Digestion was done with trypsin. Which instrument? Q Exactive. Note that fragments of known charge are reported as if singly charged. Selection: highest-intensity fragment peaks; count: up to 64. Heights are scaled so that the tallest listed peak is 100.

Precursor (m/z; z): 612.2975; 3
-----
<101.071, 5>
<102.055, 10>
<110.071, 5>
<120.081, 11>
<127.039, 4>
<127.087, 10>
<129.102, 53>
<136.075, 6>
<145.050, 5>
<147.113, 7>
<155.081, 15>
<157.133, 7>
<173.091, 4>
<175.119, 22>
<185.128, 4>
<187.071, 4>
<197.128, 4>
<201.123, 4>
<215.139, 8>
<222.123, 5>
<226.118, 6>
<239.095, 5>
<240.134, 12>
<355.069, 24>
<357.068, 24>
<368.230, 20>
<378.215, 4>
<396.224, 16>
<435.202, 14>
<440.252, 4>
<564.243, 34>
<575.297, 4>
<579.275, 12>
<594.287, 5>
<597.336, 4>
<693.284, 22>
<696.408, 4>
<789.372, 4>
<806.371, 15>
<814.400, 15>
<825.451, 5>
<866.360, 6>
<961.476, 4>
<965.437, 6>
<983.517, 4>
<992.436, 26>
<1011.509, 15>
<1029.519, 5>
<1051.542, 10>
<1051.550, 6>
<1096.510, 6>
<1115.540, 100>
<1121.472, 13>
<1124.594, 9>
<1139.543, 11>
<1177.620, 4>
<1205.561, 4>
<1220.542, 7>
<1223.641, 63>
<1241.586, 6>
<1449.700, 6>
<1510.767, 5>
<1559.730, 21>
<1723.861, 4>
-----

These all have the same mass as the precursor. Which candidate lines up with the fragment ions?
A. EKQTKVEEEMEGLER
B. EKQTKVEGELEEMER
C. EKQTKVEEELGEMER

Option: B; peptide: EKQTKVEGELEEMER. Ion types: b and y; matched: 6 for A, 11 for B and 8 for C.

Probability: 99%
Annotation: y4 at 564.243; y8 at 992.436; y1 at 175.119; y5 at 693.284; y13-H2O at 1559.730; y6 at 806.371; b9-H2O at 1011.509; y3 at 435.202; y9 at 1121.472; b2-H2O at 240.134; a1 at 102.055; b10-H2O at 1124.594; y10 at 1220.542; y12 at 1449.700; b9 at 1029.519; Q immonium at 101.071; b7-H2O at 825.451; y13(2+) at 789.372; b5-H2O at 597.336; b6-H2O at 696.408